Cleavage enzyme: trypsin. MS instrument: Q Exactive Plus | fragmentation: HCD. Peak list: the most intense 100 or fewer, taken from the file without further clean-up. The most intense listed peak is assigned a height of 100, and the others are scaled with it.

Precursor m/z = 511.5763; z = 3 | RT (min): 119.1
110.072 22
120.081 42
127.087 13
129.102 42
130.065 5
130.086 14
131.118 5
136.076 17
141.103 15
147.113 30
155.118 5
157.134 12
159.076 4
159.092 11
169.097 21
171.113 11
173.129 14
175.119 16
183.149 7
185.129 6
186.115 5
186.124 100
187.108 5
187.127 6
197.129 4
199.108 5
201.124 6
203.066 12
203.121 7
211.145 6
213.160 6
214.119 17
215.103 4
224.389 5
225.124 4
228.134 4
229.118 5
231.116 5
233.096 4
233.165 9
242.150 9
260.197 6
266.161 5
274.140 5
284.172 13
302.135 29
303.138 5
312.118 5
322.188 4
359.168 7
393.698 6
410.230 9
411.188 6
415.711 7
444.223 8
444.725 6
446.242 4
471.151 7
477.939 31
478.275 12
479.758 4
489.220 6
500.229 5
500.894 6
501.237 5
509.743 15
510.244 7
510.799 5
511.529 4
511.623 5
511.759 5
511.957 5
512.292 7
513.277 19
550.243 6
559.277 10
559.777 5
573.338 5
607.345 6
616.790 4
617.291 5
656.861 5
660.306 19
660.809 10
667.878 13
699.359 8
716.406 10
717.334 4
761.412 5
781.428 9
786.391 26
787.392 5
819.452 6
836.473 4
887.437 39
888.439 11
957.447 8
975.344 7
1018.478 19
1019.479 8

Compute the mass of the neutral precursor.
By the relation M = (m/z − 1.00728) × 3, M is 1531.707 Da.

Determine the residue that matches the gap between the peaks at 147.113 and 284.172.
A gap of 137.059 fits histidine (H), residue mass 137.059.

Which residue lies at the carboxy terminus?
Lysine, symbol K.

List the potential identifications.
NVSDVMTSWTQHK
Probability correct: 0.99

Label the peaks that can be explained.
- H immonium, 110.072
- y1-H2O, 129.102
- y1-NH3, 130.086
- y1, 147.113
- W immonium, 159.092
- a2, 186.124
- a2 13C, 187.127
- b2, 214.119
- y2-H2O, 266.161
- y2, 284.172
- int VSD, 302.135
- int VSD 13C, 303.138
- y6++, 393.698
- y7++, 444.223
- y7++ 13C, 444.725
- y8++, 509.743
- y8++ 13C, 510.244
- y4, 513.277
- y9++, 559.277
- y9++ 13C, 559.777
- y10++, 616.790
- y10++ 13C, 617.291
- y11++, 660.306
- y11++ 13C, 660.809
- y5, 699.359
- y6, 786.391
- y6 13C, 787.392
- y7, 887.437
- y7 13C, 888.439
- y8, 1018.478
- y8 13C, 1019.479

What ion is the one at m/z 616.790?
Assignment for m/z 616.790: y10++, i.e. the last 10 residues (DVMTSWTQHK), charge 2+.

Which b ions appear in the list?
b2.

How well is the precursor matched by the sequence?
The mass error is -1.2 ppm, as the calculated m/z is 511.5769.

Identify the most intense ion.
The signal at m/z 186.124 is annotated a2: the first 2 residues (NV), charge 1+, minus CO.